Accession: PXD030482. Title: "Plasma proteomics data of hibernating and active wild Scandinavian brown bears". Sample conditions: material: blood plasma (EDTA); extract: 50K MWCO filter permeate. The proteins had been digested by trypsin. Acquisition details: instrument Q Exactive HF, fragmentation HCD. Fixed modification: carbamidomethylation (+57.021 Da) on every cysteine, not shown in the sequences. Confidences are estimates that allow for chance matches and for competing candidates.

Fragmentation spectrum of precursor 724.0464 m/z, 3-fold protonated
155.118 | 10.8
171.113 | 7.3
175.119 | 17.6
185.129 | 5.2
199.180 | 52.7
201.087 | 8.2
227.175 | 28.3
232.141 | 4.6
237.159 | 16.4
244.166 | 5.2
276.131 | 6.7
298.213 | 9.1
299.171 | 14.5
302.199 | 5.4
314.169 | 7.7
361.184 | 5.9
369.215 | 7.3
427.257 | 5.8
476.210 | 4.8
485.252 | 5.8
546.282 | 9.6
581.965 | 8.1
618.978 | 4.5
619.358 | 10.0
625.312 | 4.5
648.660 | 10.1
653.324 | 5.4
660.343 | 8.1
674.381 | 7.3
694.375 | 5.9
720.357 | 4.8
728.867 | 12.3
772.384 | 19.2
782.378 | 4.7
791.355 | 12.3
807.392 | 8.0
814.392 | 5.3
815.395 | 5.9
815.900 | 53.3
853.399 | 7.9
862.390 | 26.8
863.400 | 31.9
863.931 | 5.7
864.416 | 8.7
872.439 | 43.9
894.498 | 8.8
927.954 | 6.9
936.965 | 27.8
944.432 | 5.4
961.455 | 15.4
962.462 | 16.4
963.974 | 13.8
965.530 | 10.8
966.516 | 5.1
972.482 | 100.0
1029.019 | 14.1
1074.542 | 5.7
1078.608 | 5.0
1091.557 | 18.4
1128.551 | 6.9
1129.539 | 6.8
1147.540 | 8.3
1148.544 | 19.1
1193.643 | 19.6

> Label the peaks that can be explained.
175.119 y1, 1091.557 y8, 546.282 y8²⁺, 660.343 y10²⁺, 728.867 y11²⁺, 772.384 y12²⁺, 815.900 y13²⁺, 872.439 y14²⁺, 936.965 y15²⁺, 972.482 y16²⁺, 648.660 y16³⁺, 1029.019 y17²⁺, 227.175 b2, 298.213 b3, 427.257 b4, 1074.542 y8-NH3, 720.357 y11-NH3²⁺, 807.392 y13-NH3²⁺, 863.931 y14-NH3²⁺, 927.954 y15-H2O²⁺, 963.974 y16-NH3²⁺, 199.180 a2, 185.129 int. LA, 201.087 int. AE, 314.169 int. LAE

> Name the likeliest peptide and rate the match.
LLAELSSHLDQQVEEFRR, probability 0.99